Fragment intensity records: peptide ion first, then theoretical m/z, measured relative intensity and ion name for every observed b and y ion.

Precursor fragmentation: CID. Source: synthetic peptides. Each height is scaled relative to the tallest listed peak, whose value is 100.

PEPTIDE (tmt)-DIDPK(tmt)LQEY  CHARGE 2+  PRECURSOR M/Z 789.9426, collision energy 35
573.308 100 (b3); 1006.577 93 (y6); 699.406 38 (b8++);
458.281 21 (b2); 634.884 16 (b7++); 1121.604 11 (y7);
570.855 7 (b6++); 514.313 4 (b5++); 1140.703 1 (b6)

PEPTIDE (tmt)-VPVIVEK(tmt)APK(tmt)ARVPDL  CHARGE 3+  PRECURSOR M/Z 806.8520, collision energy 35
1045.659 100 (y15++); 329.239 21 (b1); 777.001 13 (y10++);
1124.699 12 (y8); 647.929 8 (b8++); 988.653 8 (b12++);
866.555 7 (b6); 891.056 7 (y12++); 947.598 7 (y13++);
612.410 5 (b7++); 841.522 4 (y11++); 1038.187 4 (b13++);
1195.736 4 (y9); 525.360 3 (b3); 562.853 3 (y8++);
598.372 3 (y9++); 599.351 3 (y5); 638.444 3 (b4);
670.388 3 (y6); 737.512 3 (b5); 875.084 3 (b10++);
910.602 3 (b11++); 997.132 3 (y14++)

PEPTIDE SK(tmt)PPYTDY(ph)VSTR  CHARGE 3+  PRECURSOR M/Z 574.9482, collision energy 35
445.297 100 (b2); 639.403 92 (b4); 631.289 43 (b8++);
542.350 30 (b3); 401.737 18 (b5++); 452.260 16 (b6++);
461.189 14 (y7++); 921.371 14 (y7); 774.863 11 (b11++);
542.721 10 (y8++); 820.324 8 (y6); 462.267 7 (y4);
680.823 6 (b9++); 705.297 6 (y5); 802.466 6 (b5);
175.119 5 (y1); 320.205 4 (b4++); 591.247 4 (y9++);
1181.487 4 (y9); 271.679 3 (b3++); 363.199 3 (y3);
509.774 3 (b7++); 410.665 2 (y6++); 276.167 1 (y2);
724.339 1 (b10++); 903.514 1 (b6); 1084.435 1 (y8)

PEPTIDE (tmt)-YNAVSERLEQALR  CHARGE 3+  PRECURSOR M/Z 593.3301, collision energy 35
745.894 100 (b11++); 802.436 74 (b12++); 578.314 45 (b3);
646.346 42 (b9++); 710.375 37 (b10++); 443.267 36 (y7++);
487.299 24 (y4); 729.425 23 (y6); 677.382 19 (b4);
525.282 16 (b7++); 893.457 13 (b6); 693.378 12 (y12++);
507.276 11 (b2); 616.341 11 (y5); 581.825 9 (b8++);
175.119 8 (y1); 764.414 7 (b5); 636.357 6 (y11++);
551.304 5 (y9++); 288.203 4 (y2); 359.240 4 (y3);
393.234 4 (b1); 507.788 4 (y8++); 365.216 2 (y6++)

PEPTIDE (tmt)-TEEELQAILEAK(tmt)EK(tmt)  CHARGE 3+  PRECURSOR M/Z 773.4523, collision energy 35
718.346 100 (b4); 972.041 95 (b13++); 467.310 77 (y4++);
1030.525 71 (b7); 907.519 70 (b12++); 1062.656 62 (y5);
930.048 54 (y12++); 933.613 52 (y4); 801.006 48 (y10++);
1175.740 48 (y6); 959.488 46 (b6); 588.374 43 (y6++);
376.276 39 (y1); 1143.609 39 (b8); 505.318 38 (y2);
831.430 38 (b5); 589.303 36 (b3); 862.576 36 (y3);
994.569 36 (y13++); 680.434 34 (y8++); 865.527 32 (y11++);
531.832 30 (y5++); 644.916 25 (y7++); 744.464 25 (y9++);
460.260 21 (b2); 1385.736 20 (b10); 431.792 16 (y3++);
1256.694 16 (b9); 1288.824 16 (y7); 331.218 11 (b1);
1359.861 11 (y8); 1456.773 5 (b11); 1487.920 4 (y9)

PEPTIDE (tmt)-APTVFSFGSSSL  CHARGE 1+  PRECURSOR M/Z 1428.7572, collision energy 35
1297.663 100 (b11); 745.445 97 (b5); 1128.557 83 (y11);
1123.599 81 (b9); 832.477 75 (b6); 979.545 70 (b7);
1210.631 69 (b10); 598.376 65 (b4); 1036.567 62 (b8);
499.308 21 (b3); 831.388 8 (y8); 597.288 7 (y6);
684.320 5 (y7); 930.457 2 (y9)

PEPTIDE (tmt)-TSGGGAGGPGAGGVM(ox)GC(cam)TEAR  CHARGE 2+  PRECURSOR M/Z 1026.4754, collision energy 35
774.394 100 (b8); 999.506 100 (b11); 660.351 50 (b6);
717.373 50 (b7); 1212.617 50 (b14); 1278.557 50 (y13)

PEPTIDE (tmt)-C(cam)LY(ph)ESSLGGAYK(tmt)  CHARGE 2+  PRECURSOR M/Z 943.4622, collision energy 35
724.419 100 (y5); 376.276 95 (y1); 539.339 70 (y2);
1011.567 68 (y8); 875.357 56 (b4); 667.398 55 (y4);
390.201 46 (b1); 924.535 46 (y7); 1510.649 46 (b11);
1347.585 35 (b10); 746.315 31 (b3); 1383.640 30 (y10);
837.503 29 (y6); 1140.610 29 (y9); 1496.724 28 (y11);
1276.548 27 (b9); 610.376 26 (y3); 503.285 22 (b2);
1219.527 22 (b8); 1162.505 20 (b7); 1049.421 12 (b6);
748.865 8 (y11++); 962.389 7 (b5); 570.809 5 (y9++);
506.287 2 (y8++)

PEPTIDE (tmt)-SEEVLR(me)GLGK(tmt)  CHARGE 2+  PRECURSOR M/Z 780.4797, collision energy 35
603.403 100 (y4); 493.340 53 (y7++); 575.287 48 (b3);
557.861 36 (y8++); 674.356 36 (b4); 957.557 32 (b6);
433.297 29 (y2); 985.672 24 (y7); 446.245 21 (b2);
1114.715 20 (y8); 787.440 19 (b5); 376.276 17 (y1);
773.519 17 (y5); 1127.662 14 (b8); 886.604 11 (y6);
1184.684 11 (b9); 546.381 10 (y3); 1243.757 10 (y9);
317.202 9 (b1); 592.845 9 (b9++); 479.282 8 (b6++);
443.805 5 (y6++); 622.382 5 (y9++); 1014.578 5 (b7);
507.793 4 (b7++); 564.335 4 (b8++); 387.263 2 (y5++)

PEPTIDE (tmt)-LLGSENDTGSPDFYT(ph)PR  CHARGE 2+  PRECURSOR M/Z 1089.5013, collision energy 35
958.504 100 (b7); 1062.429 89 (y8); 1415.685 74 (b12);
1059.552 41 (b8); 1203.605 40 (b10); 763.317 35 (y5);
1220.498 32 (y10); 843.477 30 (b6); 975.397 26 (y7);
729.434 25 (b5); 789.809 20 (y13++); 861.836 18 (y15++);
918.378 15 (y16++); 878.344 13 (y6); 456.338 11 (b2);
600.392 11 (b4); 1116.573 11 (b9); 1300.658 10 (b11);
1725.817 10 (b14); 513.360 9 (b3); 1562.754 9 (b13);
343.254 8 (b1); 616.249 8 (y4); 531.718 7 (y8++);
833.325 7 (y14++); 1119.451 7 (y9); 1335.525 5 (y11);
1835.748 5 (y16); 453.186 4 (y3); 1449.568 4 (y12);
1722.664 4 (y15); 560.229 3 (y9++); 668.266 3 (y11++);
1578.611 3 (y13); 1906.831 3 (b15); 725.288 2 (y12++);
610.753 1 (y10++); 1665.643 1 (y14)

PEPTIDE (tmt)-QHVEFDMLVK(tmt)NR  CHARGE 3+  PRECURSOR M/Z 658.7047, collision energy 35
495.288 100 (b2); 808.943 31 (y11++); 985.494 31 (b6);
493.251 30 (b6++); 626.358 29 (y8++); 900.498 21 (b11++);
723.399 11 (b4); 558.771 10 (b7++); 740.413 9 (y10++);
594.356 8 (b3); 358.229 7 (b1); 690.879 7 (y9++);
843.476 6 (b10++); 362.203 5 (b4++); 615.313 5 (b8++);
646.420 5 (y3); 745.488 5 (y4); 989.613 4 (y6);
858.572 3 (y5); 248.147 2 (b2++); 297.682 2 (b3++);
435.737 2 (b5++); 552.823 2 (y7++); 870.467 2 (b5);
1380.751 2 (y9); 373.248 1 (y4++); 429.790 1 (y5++);
1104.640 1 (y7); 1229.619 1 (b8); 1251.708 1 (y8)

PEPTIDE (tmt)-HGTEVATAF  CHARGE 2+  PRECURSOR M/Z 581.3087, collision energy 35
463.251 100 (b7++); 498.769 62 (b8++); 412.727 47 (b6++);
824.446 34 (b6); 377.208 28 (b5++); 753.409 25 (b5);
925.494 16 (b7); 237.123 9 (y2); 508.277 9 (y5);
654.341 9 (b4); 338.171 6 (y3); 409.208 6 (y4);
525.298 6 (b3); 637.319 6 (y6); 327.674 3 (b4++);
367.229 3 (b1); 738.367 3 (y7); 996.531 3 (b8)